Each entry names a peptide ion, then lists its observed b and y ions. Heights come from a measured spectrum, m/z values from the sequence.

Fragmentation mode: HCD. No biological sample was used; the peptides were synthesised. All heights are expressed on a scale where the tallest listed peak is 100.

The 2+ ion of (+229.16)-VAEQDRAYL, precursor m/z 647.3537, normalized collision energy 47
132.102 6 y1
295.165 20 y2
329.239 100 b1
400.276 84 b2
464.756 17 b6^2
522.303 52 y4
529.318 81 b3
637.330 5 y5
657.377 24 b4
765.389 11 y6
772.404 41 b5
894.432 3 y7
965.469 12 y8

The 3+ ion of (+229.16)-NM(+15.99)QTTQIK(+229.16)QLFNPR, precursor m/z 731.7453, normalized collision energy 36
175.119 2 y1
272.172 4 y2
344.213 3 b1
386.215 1 y3
533.283 1 y4
566.345 1 y7^2
622.887 1 y8^2
646.367 1 y5
686.917 2 y9^2
710.405 100 b8^2
737.441 4 y10^2
774.426 4 y6
787.964 1 y11^2
830.976 1 b10^2
851.994 2 y12^2
961.532 2 b12^2
1131.684 2 y7

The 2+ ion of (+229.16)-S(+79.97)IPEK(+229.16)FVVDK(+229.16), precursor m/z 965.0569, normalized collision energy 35
376.276 100 y1
397.169 9 b1
491.303 18 y2
590.371 15 y3
597.387 9 y6^2
689.440 9 y4
710.434 45 y8^2
766.976 19 y9^2
777.423 5 b9^2
836.508 11 y5
1193.766 6 y6
1419.861 26 y8
1532.945 3 y9

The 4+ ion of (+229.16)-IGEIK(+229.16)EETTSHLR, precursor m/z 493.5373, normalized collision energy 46
175.119 43 y1
213.135 14 y3^2
256.651 5 y4^2
288.203 27 y2
307.174 1 y5^2
343.254 23 b1
400.276 35 b2
425.262 20 y3
500.334 50 b5^2
512.294 34 y4
529.318 100 b3
564.855 22 b6^2
613.342 21 y5
629.376 8 b7^2
642.402 12 b4
665.370 2 y9^2
714.389 12 y6
843.432 3 y7
972.474 2 y8

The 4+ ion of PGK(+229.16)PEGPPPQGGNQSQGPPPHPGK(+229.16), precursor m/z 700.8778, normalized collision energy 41
155.081 8 b2
256.673 4 b3^2
265.679 5 y3^2
305.200 6 b4^2
369.721 4 b5^2
376.276 13 y1
398.232 7 b6^2
431.261 8 y6^2
433.297 10 y2
446.758 11 b7^2
479.787 3 y7^2
495.285 8 b8^2
508.298 5 y8^2
512.339 26 b3
530.350 100 y3
607.840 5 b10^2
609.392 5 b4
667.409 9 y4
738.435 5 b5
764.462 18 y5
795.456 14 b6
861.514 17 y6
892.509 6 b7
906.471 5 y16^2
954.997 6 y17^2
958.567 6 y7
1015.589 9 y8

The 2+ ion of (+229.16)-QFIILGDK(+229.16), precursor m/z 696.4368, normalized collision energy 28
358.229 52 b1
376.276 100 y1
491.303 8 y2
505.297 29 b2
548.324 46 y3
618.381 44 b3
661.408 43 y4
731.465 39 b4
774.492 37 y5
844.549 24 b5
887.576 14 y6
901.571 4 b6
1016.598 34 b7
1034.645 24 y7

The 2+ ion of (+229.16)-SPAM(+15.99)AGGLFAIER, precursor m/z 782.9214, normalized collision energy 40
175.119 100 y1
304.162 12 y2
317.202 95 b1
414.255 2 b2
417.246 7 y3
485.292 21 b3
488.283 14 y4
632.328 4 b4
635.351 12 y5
703.365 3 b5
748.435 6 y6
760.386 2 b6
805.457 11 y7
817.408 19 b7
862.478 30 y8
930.492 8 b8
933.515 44 y9
1077.560 2 b9
1148.597 2 b10

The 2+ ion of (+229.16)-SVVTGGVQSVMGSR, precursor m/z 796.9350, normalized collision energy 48
175.119 32 y1
262.151 5 y2
317.202 100 b1
319.172 8 y3
416.271 53 b2
450.213 10 y4
515.339 30 b3
549.281 5 y5
616.387 12 b4
636.313 5 y6
673.408 12 b5
730.430 48 b6
764.372 3 y7
829.498 11 b7
920.462 2 y9
957.557 4 b8
977.483 5 y10
1044.589 2 b9
1078.531 5 y11
1177.599 3 y12
1276.668 2 y13

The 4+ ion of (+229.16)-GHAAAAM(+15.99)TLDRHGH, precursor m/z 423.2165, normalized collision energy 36
156.077 46 y1
212.629 100 b2^2
213.098 22 y2
248.147 68 b3^2
253.633 4 y4^2
283.666 56 b4^2
287.192 24 b1
311.146 1 y5^2
319.185 43 b5^2
350.157 6 y3
354.703 18 b6^2
367.688 7 y6^2
418.212 7 y7^2
424.251 89 b2
428.221 3 b7^2
491.730 3 y8^2
495.288 8 b3
506.258 8 y4
527.248 2 y9^2
562.767 2 y10^2
566.325 6 b4
598.285 1 y11^2
621.285 10 y5
637.362 4 b5
708.399 2 b6
734.369 7 y6
835.417 8 y7

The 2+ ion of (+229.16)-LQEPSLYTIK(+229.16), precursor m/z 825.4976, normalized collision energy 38
343.254 88 b1
376.276 100 y1
471.313 78 b2
489.360 31 y2
525.823 1 y7^2
590.407 37 y3
600.355 77 b3
697.408 6 b4
753.471 24 y4
784.440 15 b5
866.555 7 y5
897.524 17 b6
953.587 6 y6
1050.640 43 y7
1060.588 13 b7
1161.635 11 b8
1179.682 6 y8
1274.719 4 b9
1307.741 6 y9